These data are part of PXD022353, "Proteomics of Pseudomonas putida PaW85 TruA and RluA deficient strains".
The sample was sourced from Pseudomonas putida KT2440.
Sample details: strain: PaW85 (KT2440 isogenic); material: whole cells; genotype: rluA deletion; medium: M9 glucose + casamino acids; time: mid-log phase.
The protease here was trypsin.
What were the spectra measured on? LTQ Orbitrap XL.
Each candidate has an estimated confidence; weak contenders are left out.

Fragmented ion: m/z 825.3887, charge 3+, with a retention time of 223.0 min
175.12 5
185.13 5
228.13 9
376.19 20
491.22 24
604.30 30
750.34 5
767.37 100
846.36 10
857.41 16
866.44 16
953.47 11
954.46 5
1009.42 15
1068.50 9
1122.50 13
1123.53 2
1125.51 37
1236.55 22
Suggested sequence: VNGDTPFDYINLGDSVYLDNSR 0.99
Mass error: +1.8 ppm | Share of listed intensity explained: 92% | Cleavages seen: 13 of 21 | Observed mass: 2473.144 Da | Residues the ladder does not order: V1-D8, N20-S21
Fragment ions:
175.12 5 y1
185.13 5 ?
228.13 9 int IN
376.19 20 y3
491.22 24 y4
604.30 30 y5
750.34 5 y6-NH3
767.37 100 y6
846.36 10 b8
857.41 16 ?
866.44 16 y7
953.47 11 y8
954.46 5 ?
1009.42 15 b9
1068.50 9 y9
1122.50 13 b10
1123.53 2 ?
1125.51 37 y10
1236.55 22 b11